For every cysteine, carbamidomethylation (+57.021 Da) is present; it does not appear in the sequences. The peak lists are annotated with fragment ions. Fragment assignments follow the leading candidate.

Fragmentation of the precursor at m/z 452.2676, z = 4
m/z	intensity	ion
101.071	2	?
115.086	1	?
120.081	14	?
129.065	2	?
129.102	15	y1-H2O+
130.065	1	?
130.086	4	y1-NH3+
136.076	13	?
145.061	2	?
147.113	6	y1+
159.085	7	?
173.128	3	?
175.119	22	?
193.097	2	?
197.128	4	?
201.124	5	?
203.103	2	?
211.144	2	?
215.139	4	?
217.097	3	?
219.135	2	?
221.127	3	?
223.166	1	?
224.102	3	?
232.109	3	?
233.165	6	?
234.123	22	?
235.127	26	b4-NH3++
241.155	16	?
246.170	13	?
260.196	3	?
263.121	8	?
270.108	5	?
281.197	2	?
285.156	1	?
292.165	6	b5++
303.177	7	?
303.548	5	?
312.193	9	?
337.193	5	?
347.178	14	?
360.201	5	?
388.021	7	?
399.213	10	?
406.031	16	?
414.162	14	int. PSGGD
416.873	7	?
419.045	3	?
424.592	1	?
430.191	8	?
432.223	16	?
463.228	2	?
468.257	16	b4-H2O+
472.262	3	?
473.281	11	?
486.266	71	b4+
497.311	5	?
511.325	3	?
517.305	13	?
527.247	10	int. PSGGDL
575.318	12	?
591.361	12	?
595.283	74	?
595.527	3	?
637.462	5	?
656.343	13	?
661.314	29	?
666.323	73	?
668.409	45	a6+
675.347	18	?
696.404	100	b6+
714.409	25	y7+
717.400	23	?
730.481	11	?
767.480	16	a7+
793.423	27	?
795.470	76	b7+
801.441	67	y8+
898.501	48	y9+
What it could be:
- RLESPIVLPSGGDLKPK [0.99]
Theoretical neutral mass: 1805.0411 Da
Precursor mass error: +0.1 ppm
Bonds covered: 8 of 16
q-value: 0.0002
Protein: Uncharacterized protein (CHLRE_13g576760v5, A0A2K3D023)
Location: 37-53
Protein's organism: Chlamydomonas reinhardtii

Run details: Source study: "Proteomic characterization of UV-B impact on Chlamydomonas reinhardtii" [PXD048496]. The sample is from Chlamydomonas reinhardtii. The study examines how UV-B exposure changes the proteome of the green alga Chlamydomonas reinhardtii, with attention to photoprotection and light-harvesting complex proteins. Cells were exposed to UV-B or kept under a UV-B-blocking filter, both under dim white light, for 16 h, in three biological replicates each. The sample: material: cells, membrane-enriched pellet; treatment: UV-B; time: 16 h; medium: High Salt Medium. Digest: trypsin. Source instrument: Q Exactive HF.